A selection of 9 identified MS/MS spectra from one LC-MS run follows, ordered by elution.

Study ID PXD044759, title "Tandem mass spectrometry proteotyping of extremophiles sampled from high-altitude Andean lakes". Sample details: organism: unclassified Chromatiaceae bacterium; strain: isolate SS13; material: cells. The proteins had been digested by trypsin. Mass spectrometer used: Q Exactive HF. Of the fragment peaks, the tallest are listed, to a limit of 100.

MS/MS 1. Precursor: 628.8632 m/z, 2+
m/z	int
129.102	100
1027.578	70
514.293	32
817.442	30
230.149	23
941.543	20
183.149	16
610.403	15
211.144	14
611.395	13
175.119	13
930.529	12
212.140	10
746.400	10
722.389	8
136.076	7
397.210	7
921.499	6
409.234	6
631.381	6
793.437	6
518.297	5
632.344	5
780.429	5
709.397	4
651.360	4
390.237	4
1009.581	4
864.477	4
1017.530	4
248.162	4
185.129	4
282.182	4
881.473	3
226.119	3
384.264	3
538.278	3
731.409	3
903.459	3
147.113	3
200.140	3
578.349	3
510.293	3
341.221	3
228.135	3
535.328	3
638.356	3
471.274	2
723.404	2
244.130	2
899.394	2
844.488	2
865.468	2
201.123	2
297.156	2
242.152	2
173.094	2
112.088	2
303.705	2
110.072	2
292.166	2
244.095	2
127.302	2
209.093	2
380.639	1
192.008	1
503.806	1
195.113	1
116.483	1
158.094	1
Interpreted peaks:
147.113,y1+
248.162,y2+
390.237,y4+
518.297,y5+
631.381,y6+
746.400,y7+
817.442,y8+
930.529,y9+
1027.578,y10+
514.293,y10++
578.349,y11++
230.149,b2+
1009.581,b10+
129.102,y1-H2O+
212.140,b2-H2O+
921.499,b9-NH3+
226.119,int AAT-H2O
244.130,int AAT
282.182,int PLA
397.210,int PLAD
510.293,int PLADI
638.356,int PLADIQ
What it could be: {"TKPLADIQAATK": "99%"}
Precursor mass error: -1.4 ppm
Matched intensity: 62%
Bonds covered: 10 of 11
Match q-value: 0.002

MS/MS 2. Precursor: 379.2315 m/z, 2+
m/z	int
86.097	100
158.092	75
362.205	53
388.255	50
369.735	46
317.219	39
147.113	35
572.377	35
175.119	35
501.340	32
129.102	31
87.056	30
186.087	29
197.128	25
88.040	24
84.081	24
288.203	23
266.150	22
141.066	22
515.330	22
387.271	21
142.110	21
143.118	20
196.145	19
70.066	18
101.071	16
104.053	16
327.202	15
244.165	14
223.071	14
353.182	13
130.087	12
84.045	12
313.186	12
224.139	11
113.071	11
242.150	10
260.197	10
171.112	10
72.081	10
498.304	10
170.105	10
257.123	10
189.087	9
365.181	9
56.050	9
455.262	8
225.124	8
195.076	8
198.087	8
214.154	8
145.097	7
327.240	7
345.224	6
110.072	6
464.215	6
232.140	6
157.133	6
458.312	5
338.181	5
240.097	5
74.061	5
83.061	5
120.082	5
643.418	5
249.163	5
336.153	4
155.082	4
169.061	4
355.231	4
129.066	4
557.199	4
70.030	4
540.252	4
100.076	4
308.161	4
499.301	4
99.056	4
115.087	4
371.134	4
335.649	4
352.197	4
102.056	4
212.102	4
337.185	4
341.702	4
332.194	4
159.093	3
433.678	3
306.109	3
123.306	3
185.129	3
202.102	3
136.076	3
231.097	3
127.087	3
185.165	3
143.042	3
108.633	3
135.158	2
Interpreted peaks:
147.113,y1+
260.197,y2+
317.219,y3+
388.255,y4+
501.340,y5+
572.377,y6+
643.418,y7+
186.087,b2+
257.123,b3+
129.102,y1-H2O+
130.087,y1-NH3+
169.061,b2-NH3+
240.097,b3-NH3+
352.197,b4-H2O+
353.182,b4-NH3+
87.056,a1+
158.092,a2+
242.150,int LAG
313.186,int ALAG
327.202,int AALA
84.081,immonium K-NH3
86.097,immonium L/I
What it could be: {"NAALAGLK": "98%"}
Precursor mass error: -1.2 ppm
Matched intensity: 43%
Bonds covered: 7 of 7
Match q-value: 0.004

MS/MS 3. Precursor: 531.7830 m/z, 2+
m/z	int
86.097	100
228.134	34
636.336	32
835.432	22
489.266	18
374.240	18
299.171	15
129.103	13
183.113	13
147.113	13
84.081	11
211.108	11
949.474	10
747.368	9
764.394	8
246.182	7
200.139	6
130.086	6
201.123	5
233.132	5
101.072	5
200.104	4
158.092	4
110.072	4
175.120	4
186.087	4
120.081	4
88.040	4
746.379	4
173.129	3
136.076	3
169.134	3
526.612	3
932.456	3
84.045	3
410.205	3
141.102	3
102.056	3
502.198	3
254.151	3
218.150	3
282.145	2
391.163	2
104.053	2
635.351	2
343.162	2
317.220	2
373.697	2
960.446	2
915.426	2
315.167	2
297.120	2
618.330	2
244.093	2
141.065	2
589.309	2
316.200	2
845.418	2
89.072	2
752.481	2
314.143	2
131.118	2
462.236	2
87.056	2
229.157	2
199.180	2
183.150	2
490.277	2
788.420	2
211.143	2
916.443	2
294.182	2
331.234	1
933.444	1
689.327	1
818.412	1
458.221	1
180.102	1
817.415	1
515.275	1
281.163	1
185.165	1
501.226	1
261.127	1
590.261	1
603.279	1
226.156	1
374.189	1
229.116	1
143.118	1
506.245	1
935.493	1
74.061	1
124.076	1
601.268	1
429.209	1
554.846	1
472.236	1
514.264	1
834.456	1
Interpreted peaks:
147.113,y1+
246.182,y2+
317.220,y3+
374.240,y4+
635.351,y6+
834.456,y8+
949.474,y9+
229.116,b2+
689.327,b6+
916.443,b9+
129.103,y1-H2O+
130.086,y1-NH3+
229.157,y2-NH3+
618.330,y6-NH3+
746.379,y7-NH3+
373.697,y7-NH3++
817.415,y8-NH3+
932.456,y9-NH3+
211.108,b2-H2O+
282.145,b3-H2O+
410.205,b4-H2O+
201.123,a2+
228.134,int GAV
84.045,immonium Q-NH3
84.081,immonium K-NH3
86.097,immonium L/I
87.056,immonium N
88.040,immonium D
101.072,immonium Q
120.081,immonium F
818.412,y8-NH3+ isotope
What it could be: {"IDAQFNGAVK": "90%"}
Precursor mass error: +0.8 ppm
Matched intensity: 52%
Bonds covered: 7 of 9
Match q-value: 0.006

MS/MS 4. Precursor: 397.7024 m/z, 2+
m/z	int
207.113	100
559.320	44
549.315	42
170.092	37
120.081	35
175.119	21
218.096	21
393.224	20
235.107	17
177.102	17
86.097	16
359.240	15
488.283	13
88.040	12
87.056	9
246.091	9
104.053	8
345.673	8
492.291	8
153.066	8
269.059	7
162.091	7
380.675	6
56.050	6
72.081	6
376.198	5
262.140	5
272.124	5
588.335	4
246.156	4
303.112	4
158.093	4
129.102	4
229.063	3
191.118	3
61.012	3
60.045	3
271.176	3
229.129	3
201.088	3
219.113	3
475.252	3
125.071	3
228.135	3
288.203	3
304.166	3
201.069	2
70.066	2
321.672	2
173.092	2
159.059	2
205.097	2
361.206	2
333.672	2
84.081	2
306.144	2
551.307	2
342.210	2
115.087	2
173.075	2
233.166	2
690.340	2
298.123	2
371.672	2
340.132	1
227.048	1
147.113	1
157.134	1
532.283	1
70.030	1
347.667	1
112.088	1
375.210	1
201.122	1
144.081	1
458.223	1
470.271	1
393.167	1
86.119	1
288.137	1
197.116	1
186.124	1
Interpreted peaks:
175.119,y1+
246.156,y2+
393.224,y3+
492.291,y4+
549.315,y5+
246.091,b2+
303.112,b3+
158.093,y1-NH3+
229.129,y2-NH3+
376.198,y3-NH3+
532.283,y5-NH3+
229.063,b2-NH3+
87.056,a1+
218.096,a2+
288.137,int MGV
304.166,int GVF
72.081,immonium V
104.053,immonium M
112.088,immonium R-NH3
120.081,immonium F
What it could be: {"NMGVFAR": "85%"}
Precursor mass error: -0.3 ppm
Matched intensity: 34%
Bonds covered: 5 of 6
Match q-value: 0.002

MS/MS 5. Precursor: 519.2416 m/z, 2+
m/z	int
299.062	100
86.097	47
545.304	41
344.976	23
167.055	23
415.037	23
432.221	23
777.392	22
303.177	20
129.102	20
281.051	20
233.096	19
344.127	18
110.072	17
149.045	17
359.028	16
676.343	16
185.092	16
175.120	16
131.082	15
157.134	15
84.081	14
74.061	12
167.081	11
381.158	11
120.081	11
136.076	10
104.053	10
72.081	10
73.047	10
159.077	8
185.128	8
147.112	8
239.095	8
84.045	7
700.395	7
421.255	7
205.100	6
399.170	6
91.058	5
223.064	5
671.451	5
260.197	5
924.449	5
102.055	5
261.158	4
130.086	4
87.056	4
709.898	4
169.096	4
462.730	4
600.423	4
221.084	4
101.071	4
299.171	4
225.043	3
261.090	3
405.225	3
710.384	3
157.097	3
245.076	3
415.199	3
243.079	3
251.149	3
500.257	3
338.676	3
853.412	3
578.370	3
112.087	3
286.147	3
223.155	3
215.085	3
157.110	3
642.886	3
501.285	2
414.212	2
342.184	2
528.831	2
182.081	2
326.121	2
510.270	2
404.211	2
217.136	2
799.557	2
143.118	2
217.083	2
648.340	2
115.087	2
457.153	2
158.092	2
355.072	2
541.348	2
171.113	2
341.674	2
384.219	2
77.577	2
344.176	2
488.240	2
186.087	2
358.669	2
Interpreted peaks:
175.120,y1+
303.177,y2+
432.221,y3+
545.304,y4+
676.343,y5+
338.676,y5++
777.392,y6+
261.090,b2+
158.092,y1-NH3+
414.212,y3-H2O+
243.079,b2-H2O+
344.127,b3-H2O+
102.055,a1+
233.096,a2+
74.061,immonium T
84.045,immonium E-H2O
86.097,immonium L/I
101.071,immonium Q
104.053,immonium M
112.087,immonium R-NH3
What it could be: {"EMTMLEQR": "95%"}
Precursor mass error: +0.5 ppm
Matched intensity: 32%
Bonds covered: 6 of 7
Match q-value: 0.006

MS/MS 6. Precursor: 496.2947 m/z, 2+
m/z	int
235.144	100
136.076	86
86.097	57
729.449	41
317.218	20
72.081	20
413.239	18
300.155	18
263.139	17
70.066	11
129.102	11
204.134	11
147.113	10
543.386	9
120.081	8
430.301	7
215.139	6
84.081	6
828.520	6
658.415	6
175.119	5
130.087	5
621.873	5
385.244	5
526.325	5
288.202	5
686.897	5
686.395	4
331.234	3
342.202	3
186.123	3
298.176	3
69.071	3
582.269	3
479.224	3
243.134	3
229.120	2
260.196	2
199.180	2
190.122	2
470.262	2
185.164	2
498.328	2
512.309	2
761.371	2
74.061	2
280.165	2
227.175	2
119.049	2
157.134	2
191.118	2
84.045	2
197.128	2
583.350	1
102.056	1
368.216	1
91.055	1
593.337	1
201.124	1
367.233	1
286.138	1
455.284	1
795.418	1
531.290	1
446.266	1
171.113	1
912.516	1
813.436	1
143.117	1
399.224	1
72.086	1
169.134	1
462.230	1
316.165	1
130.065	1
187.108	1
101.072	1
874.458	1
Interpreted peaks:
147.113,y1+
204.134,y2+
317.218,y3+
430.301,y4+
543.386,y5+
658.415,y6+
729.449,y7+
828.520,y8+
263.139,b2+
129.102,y1-H2O+
130.087,y1-NH3+
186.123,y2-H2O+
187.108,y2-NH3+
316.165,b3-H2O+
235.144,a2+
143.117,int VA-CO
171.113,int VA
199.180,int LL-CO
201.124,int DL-CO
227.175,int LL
229.120,int DL
286.138,int VAD
300.155,int ADL
342.202,int DLL
399.224,int VADL
413.239,int ADLL
455.284,int DLLL
72.081,immonium V
84.081,immonium K-NH3
86.097,immonium L/I
136.076,immonium Y
What it could be: {"YVADLLLGK": "99%"}
Precursor mass error: -0.1 ppm
Matched intensity: 80%
Bonds covered: 8 of 8
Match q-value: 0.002

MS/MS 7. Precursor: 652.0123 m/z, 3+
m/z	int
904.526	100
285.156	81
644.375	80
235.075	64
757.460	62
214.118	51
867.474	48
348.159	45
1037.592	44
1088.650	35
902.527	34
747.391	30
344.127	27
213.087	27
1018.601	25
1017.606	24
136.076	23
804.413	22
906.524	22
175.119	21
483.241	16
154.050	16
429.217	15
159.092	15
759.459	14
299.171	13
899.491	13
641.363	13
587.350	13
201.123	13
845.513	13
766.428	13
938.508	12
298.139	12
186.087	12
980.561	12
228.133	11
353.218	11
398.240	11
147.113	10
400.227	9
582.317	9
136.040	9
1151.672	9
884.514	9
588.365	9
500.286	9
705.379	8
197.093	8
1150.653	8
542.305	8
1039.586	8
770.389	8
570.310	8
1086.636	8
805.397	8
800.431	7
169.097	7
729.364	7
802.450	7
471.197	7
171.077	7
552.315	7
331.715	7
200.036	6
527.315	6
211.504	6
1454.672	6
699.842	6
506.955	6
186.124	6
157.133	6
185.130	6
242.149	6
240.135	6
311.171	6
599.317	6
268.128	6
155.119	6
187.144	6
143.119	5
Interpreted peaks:
175.119,y1+
483.241,y4+
582.317,y5+
766.428,y7+
867.474,y8+
980.561,y9+
1037.592,y10+
1150.653,y11+
641.363,y12++
747.391,y14++
235.075,b2+
348.159,b3+
171.077,b2-CH4SO+
344.127,int PDM
What it could be: {"SM(ox)IIPDMIGLTIAVHNGR": "99%"}
Precursor mass error: -1.3 ppm
Matched intensity: 25%
Bonds covered: 12 of 17
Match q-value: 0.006

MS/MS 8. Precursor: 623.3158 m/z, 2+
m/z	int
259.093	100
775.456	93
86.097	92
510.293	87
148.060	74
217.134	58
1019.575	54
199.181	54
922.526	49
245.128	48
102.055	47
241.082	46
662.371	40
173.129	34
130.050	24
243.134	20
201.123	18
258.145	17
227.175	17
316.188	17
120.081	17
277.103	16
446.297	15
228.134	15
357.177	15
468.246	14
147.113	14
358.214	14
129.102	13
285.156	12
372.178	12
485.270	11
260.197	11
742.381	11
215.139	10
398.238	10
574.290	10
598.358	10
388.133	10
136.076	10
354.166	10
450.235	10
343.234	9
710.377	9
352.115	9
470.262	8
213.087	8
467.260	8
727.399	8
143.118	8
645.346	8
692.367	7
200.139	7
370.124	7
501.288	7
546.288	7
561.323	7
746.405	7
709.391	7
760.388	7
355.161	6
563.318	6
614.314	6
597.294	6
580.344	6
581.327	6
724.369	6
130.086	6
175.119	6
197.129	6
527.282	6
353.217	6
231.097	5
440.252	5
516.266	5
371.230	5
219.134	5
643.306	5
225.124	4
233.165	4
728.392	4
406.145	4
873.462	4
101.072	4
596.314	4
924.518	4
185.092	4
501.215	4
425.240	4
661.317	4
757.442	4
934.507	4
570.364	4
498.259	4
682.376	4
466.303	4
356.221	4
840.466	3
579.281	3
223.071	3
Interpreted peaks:
148.060,y1+
277.103,y2+
406.145,y3+
201.123,b2+
258.145,b3+
371.230,b4+
485.270,b5+
598.358,b6+
727.399,b7+
130.050,y1-H2O+
259.093,y2-H2O+
388.133,y3-H2O+
501.215,y4-H2O+
353.217,b4-H2O+
467.260,b5-H2O+
468.246,b5-NH3+
580.344,b6-H2O+
581.327,b6-NH3+
709.391,b7-H2O+
710.377,b7-NH3+
173.129,a2+
343.234,a4+
570.364,a6+
614.314,parent-H2O++
285.156,int GIN
354.166,int ELE-H2O
356.221,int IEL
357.177,int NIE
372.178,int ELE
398.238,int LGIN
470.262,int INIE
86.097,immonium L/I
102.055,immonium E
What it could be: {"SLGINIELEEE": "99%"}
Precursor mass error: +2.8 ppm
Matched intensity: 39%
Bonds covered: 9 of 10
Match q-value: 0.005

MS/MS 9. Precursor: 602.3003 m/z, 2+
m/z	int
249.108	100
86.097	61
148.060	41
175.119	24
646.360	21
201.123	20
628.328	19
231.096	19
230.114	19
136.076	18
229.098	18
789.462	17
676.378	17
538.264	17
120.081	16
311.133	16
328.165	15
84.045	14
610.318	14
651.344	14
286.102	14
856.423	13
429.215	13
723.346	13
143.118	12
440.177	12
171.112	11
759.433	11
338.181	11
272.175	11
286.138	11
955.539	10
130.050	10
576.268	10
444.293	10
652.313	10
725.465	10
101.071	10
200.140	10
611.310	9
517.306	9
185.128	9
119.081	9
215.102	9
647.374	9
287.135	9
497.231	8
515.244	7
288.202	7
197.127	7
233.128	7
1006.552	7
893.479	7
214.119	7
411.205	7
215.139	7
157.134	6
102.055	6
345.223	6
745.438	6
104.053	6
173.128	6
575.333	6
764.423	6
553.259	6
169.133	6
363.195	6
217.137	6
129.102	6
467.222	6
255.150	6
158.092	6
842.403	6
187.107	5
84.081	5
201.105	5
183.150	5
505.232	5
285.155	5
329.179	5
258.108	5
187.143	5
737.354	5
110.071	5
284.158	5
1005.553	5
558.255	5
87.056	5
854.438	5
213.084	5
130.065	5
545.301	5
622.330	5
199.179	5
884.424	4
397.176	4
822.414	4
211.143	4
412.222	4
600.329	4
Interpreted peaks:
148.060,y1+
249.108,y2+
576.268,y5+
230.114,b2+
287.135,b3+
515.244,b5+
628.328,b6+
856.423,b8+
130.050,y1-H2O+
231.096,y2-H2O+
558.255,y5-H2O+
213.084,b2-NH3+
497.231,b5-H2O+
610.318,b6-H2O+
286.138,int GLD
429.215,int PMVT
84.045,immonium E-H2O
86.097,immonium L/I
101.071,immonium Q
102.055,immonium E
104.053,immonium M
What it could be: {"TQGLDLPMVTE": "95%"}
Precursor mass error: +0.6 ppm
Matched intensity: 37%
Bonds covered: 7 of 10
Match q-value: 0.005